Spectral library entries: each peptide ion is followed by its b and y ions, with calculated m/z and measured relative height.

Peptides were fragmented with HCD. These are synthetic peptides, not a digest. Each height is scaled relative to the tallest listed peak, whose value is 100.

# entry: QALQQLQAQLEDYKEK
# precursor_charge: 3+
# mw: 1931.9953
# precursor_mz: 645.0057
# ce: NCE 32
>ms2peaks
[1492.764,3] (y12)
[1366.696,4] (b12)
[1364.706,11] (y11)
[1251.622,25] (y10)
[1123.563,81] (y9)
[1052.526,35] (y8)
[1009.543,2] (b9)
[924.467,100] (y7)
[902.976,2] (y15^2)
[881.484,5] (b8)
[867.457,13] (y14^2)
[811.383,97] (y6)
[810.915,11] (y13^2)
[810.447,11] (b7)
[746.886,15] (y12^2)
[682.856,24] (y11^2)
[682.341,55] (y5)
[626.314,15] (y10^2)
[569.304,57] (b5)
[567.314,59] (y4)
[562.285,21] (y9^2)
[526.767,6] (y8^2)
[462.737,13] (y7^2)
[441.246,46] (b4)
[404.250,33] (y3)
[313.187,59] (b3)
[284.160,6] (y4^2)
[276.155,40] (y2)
[200.103,72] (b2)
[147.113,22] (y1)

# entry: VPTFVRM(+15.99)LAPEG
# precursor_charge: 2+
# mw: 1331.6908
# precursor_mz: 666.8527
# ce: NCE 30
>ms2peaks
[1233.630,4] (y11)
[1136.577,12] (y10)
[1035.529,5] (y9)
[1031.571,51] (b9)
[960.534,8] (b8)
[888.461,6] (y8)
[847.449,1] (b7)
[789.392,4] (y7)
[629.337,3] (b11^2)
[617.318,12] (y11^2)
[564.815,1] (b10^2)
[544.313,1] (b5)
[516.289,10] (b9^2)
[480.770,8] (b8^2)
[445.245,4] (b4)
[424.228,2] (b7^2)
[373.172,9] (y4)
[302.135,100] (y3)
[298.176,4] (b3)
[205.082,4] (y2)
[197.128,8] (b2)

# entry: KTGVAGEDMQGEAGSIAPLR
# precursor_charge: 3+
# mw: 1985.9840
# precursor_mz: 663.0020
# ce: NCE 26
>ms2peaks
[1418.622,2] (b15)
[1331.590,2] (b14)
[1274.568,3] (b13)
[1203.531,10] (b12)
[1098.590,1] (y11)
[1074.488,11] (b11)
[1017.467,21] (b10)
[970.532,29] (y10)
[913.510,9] (y9)
[889.408,19] (b9)
[784.468,52] (y8)
[758.368,20] (b8)
[713.430,100] (y7)
[709.814,7] (b15^2)
[666.298,5] (b14^2)
[656.409,27] (y6)
[643.341,8] (b7)
[637.788,12] (b13^2)
[602.269,19] (b12^2)
[569.377,31] (y5)
[549.799,3] (y11^2)
[537.748,9] (b11^2)
[514.298,3] (b6)
[509.237,6] (b10^2)
[456.293,68] (y4)
[445.208,3] (b9^2)
[386.240,11] (b4)
[385.256,34] (y3)
[379.688,2] (b8^2)
[230.150,1] (b2)
[175.119,5] (y1)

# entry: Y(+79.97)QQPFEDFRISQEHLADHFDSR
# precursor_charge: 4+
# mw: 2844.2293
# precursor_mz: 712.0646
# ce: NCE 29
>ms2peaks
[1125.022,2] (y18^2)
[1051.488,3] (y17^2)
[986.967,2] (y16^2)
[960.453,5] (y8)
[929.453,4] (y15^2)
[847.369,11] (y7)
[825.388,6] (y20^3)
[782.701,100] (y19^3)
[776.332,4] (y6)
[750.351,10] (y18^3)
[721.326,1] (y12^2)
[701.328,2] (y17^3)
[661.305,8] (y5)
[658.314,3] (y16^3)
[619.971,11] (y15^3)
[549.260,3] (y9^2)
[524.246,1] (y4)
[500.154,13] (b3)
[480.730,2] (y8^2)
[372.096,31] (b2)
[331.156,1] (y5^2)
[262.151,26] (y2)

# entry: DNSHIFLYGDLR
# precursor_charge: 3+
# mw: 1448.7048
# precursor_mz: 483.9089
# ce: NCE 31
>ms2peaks
[996.551,3] (y8)
[883.467,8] (y7)
[827.405,18] (b7)
[736.399,12] (y6)
[714.321,41] (b6)
[667.846,2] (y11^2)
[623.315,62] (y5)
[610.825,1] (y10^2)
[567.252,30] (b5)
[460.251,61] (y4)
[454.168,16] (b4)
[403.230,9] (y3)
[357.664,1] (b6^2)
[312.161,8] (y5^2)
[288.203,100] (y2)
[284.130,2] (b5^2)
[230.077,2] (b2)
[175.119,11] (y1)

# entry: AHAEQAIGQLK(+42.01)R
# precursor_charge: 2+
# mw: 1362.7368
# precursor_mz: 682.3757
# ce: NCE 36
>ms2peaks
[1155.648,77] (y10)
[1084.611,37] (y9)
[955.568,28] (y8)
[827.510,28] (y7)
[756.473,21] (y6)
[721.363,2] (b7)
[646.857,10] (y11^2)
[643.389,30] (y5)
[608.279,9] (b6)
[586.367,3] (y4)
[537.242,8] (b5)
[458.309,5] (y3)
[409.183,10] (b4)
[345.224,4] (y2)
[280.140,37] (b3)
[209.103,100] (b2)
[175.119,13] (y1)

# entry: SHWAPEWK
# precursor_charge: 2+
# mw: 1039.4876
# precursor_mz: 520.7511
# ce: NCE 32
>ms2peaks
[894.389,1] (b7)
[816.404,35] (y6)
[708.310,9] (b6)
[630.325,21] (y5)
[559.287,44] (y4)
[482.215,18] (b4)
[477.235,14] (y7^2)
[462.235,2] (y3)
[411.178,27] (b3)
[333.192,37] (y2)
[225.098,100] (b2)
[147.113,13] (y1)